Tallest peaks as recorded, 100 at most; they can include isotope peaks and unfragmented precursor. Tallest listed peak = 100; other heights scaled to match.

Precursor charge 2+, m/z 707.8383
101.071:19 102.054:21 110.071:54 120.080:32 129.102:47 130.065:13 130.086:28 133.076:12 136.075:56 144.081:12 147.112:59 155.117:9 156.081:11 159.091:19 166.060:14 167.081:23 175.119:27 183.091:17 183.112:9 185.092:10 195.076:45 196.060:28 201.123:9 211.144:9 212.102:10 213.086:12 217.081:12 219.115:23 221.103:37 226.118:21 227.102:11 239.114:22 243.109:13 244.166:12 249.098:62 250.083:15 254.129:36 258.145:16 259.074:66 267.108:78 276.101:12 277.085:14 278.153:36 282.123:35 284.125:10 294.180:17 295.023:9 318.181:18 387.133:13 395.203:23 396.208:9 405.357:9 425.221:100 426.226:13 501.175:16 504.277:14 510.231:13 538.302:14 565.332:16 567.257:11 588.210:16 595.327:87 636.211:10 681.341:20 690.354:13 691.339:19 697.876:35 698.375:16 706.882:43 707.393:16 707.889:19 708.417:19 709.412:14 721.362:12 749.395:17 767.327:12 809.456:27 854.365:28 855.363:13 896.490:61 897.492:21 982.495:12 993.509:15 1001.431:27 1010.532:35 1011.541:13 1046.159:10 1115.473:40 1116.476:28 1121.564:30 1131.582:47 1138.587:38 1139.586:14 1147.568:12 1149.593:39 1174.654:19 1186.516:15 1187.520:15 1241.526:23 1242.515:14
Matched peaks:
y1 +K: 147.112
y2 +M: 278.153
y3 +F: 425.221
y4 +I: 538.302
y5 +G: 595.327
y7 +TI: 809.456
y8 +S: 896.490
y9 +N: 1010.532
y10 +Q: 1138.587
b2 +EM(+15.99): 277.085
y1-H2O: 129.102
y1-NH3: 130.086
y9-NH3: 993.509
y10-NH3: 1121.564
b2-CH4SO: 213.086
b2-H2O: 259.074
b3-H2O: 387.133
b4-H2O: 501.175
b5-H2O: 588.210
a1: 102.054
internal-GIF: 318.181
Q immonium: 101.071
F immonium: 120.080
y3 13C: 426.226
y8 13C: 897.492
y9 13C: 1011.541
y10 13C: 1139.586
Peptide: EM(+15.99)QNSTIGIFMK [0.99]
Theoretical neutral mass: 1413.6632 Da | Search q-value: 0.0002 | Measured neutral mass: 1413.662 Da | Order taken from the database: E1-M2, T6-I7

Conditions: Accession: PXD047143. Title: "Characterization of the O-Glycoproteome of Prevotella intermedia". The biological source of the sample is Prevotella intermedia ATCC 25611 = DSM 20706. Sample conditions: strain: ATCC 25611. The proteins underwent trypsin digestion. Spectra were acquired on Orbitrap Fusion Lumos.